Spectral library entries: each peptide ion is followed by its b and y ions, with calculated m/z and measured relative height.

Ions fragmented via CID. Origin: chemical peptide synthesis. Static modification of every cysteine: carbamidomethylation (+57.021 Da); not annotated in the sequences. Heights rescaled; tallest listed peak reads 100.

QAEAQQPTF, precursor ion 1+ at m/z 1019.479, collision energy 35
329.146 | 4% (b3+); 364.187 | 8% (y3+); 400.183 | 2% (b4+); 492.245 | 10% (y4+); 528.241 | 14% (b5+)
620.304 | 7% (y5+); 656.300 | 100% (b6+); 691.341 | 2% (y6+); 753.353 | 3% (b7+); 820.384 | 13% (y7+)
854.400 | 15% (b8+)

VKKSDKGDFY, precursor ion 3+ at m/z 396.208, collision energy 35
182.081 | 24% (y1+); 228.171 | 2% (b2+); 279.666 | 1% (b5++); 329.150 | 3% (y2+); 429.738 | 7% (b8++)
480.227 | 4% (y8++); 503.272 | 100% (b9++); 544.275 | 10% (y9++); 558.325 | 1% (b5+)

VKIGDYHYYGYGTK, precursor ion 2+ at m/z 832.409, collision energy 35
305.182 | 5% (y3+); 341.255 | 7% (b3+); 398.276 | 1% (b4+); 407.216 | 24% (b7++); 468.245 | 4% (y4+)
494.730 | 3% (y8++); 513.303 | 13% (b5+); 525.267 | 13% (y5+); 576.261 | 8% (y9++); 633.775 | 3% (y10++)
662.286 | 10% (y11++); 676.366 | 7% (b6+); 680.322 | 1% (b11++); 688.330 | 21% (y6+); 708.833 | 3% (b12++)
718.828 | 100% (y12++); 759.357 | 8% (b13++); 782.875 | 28% (y13++); 813.425 | 14% (b7+); 851.393 | 26% (y7+)
976.489 | 13% (b8+); 988.452 | 30% (y8+); 1139.552 | 14% (b9+); 1151.516 | 43% (y9+); 1196.573 | 4% (b10+)
1266.543 | 9% (y10+); 1323.564 | 39% (y11+); 1359.637 | 10% (b11+); 1416.658 | 3% (b12+); 1436.648 | 27% (y12+)
1517.706 | 3% (b13+)

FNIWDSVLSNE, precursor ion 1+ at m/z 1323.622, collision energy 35
462.219 | 2% (y4+); 561.282 | 10% (b4+); 648.320 | 11% (y6+); 676.309 | 20% (b5+); 763.341 | 23% (b6+)
862.409 | 84% (b7+); 949.426 | 32% (y8+); 975.493 | 100% (b8+); 1062.510 | 75% (y9+); 1176.553 | 53% (y10+)

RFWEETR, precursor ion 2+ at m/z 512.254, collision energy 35
175.119 | 7% (y1+); 276.167 | 97% (y2+); 304.177 | 2% (b2+); 405.209 | 12% (y3+); 490.256 | 12% (b3+)
534.252 | 1% (y4+); 619.299 | 23% (b4+); 720.331 | 22% (y5+); 748.341 | 100% (b5+); 849.389 | 8% (b6+)
867.400 | 15% (y6+)

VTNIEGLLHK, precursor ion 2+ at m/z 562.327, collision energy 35
201.123 | 11% (b2+); 284.172 | 11% (y2+); 315.166 | 18% (b3+); 397.256 | 16% (y3+); 405.248 | 2% (y7++)
428.250 | 19% (b4+); 462.269 | 77% (y8++); 489.274 | 3% (b9++); 510.340 | 13% (y4+); 512.793 | 77% (y9++)
567.361 | 15% (y5+); 614.314 | 5% (b6+); 696.404 | 100% (y6+); 727.398 | 6% (b7+); 809.488 | 34% (y7+)
840.483 | 10% (b8+); 923.531 | 65% (y8+); 977.541 | 27% (b9+); 1024.579 | 6% (y9+)